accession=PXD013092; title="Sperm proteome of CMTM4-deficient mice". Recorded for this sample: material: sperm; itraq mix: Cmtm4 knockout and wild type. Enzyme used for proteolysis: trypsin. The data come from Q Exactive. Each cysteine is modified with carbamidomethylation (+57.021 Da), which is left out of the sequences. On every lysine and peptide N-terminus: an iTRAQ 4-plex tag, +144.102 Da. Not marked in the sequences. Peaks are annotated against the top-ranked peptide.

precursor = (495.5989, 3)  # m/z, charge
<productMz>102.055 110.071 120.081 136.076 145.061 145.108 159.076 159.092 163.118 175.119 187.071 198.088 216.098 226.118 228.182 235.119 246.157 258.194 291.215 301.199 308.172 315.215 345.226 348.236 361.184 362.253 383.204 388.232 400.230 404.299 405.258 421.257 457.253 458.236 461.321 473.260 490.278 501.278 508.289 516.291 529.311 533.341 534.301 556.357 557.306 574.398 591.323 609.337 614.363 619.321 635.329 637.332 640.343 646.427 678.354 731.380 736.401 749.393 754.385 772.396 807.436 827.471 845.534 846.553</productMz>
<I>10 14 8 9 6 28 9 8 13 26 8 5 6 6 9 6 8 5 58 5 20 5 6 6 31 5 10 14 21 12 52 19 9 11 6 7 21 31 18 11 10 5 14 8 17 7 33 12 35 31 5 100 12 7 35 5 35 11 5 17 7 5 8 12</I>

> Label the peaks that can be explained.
[(102.055, "immonium E"), (136.076, "immonium Y"), (145.061, "SG internal"), (145.108, "intact tag"), (159.076, "AS internal"), (187.071, "GE internal"), (198.088, "ASG-H2O internal"), (216.098, "ASG internal"), (291.215, "y1"), (308.172, "b1"), (388.232, "y2-NH3"), (405.258, "y2"), (421.257, "b2"), (490.278, "b3-H2O"), (508.289, "b3"), (516.291, "y3-H2O"), (534.301, "y3"), (591.323, "y4"), (609.337, "a4"), (619.321, "b4-H2O"), (637.332, "b4"), (678.354, "y5"), (731.380, "y6-H2O"), (736.401, "b5"), (749.393, "y6"), (807.436, "b6")]

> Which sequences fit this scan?
YLSEVASGENK
How sure: 99%

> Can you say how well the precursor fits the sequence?
Calculation gives m/z 495.5993, hence an error of -0.9 ppm.

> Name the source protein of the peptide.
14-3-3 protein beta/alpha (Ywhab, Q9CQV8), residues 130 to 140.

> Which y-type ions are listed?
y1, y2, y3, y4, y5 and y6.

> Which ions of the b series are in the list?
b1, b2, b3, b4, b5 and b6.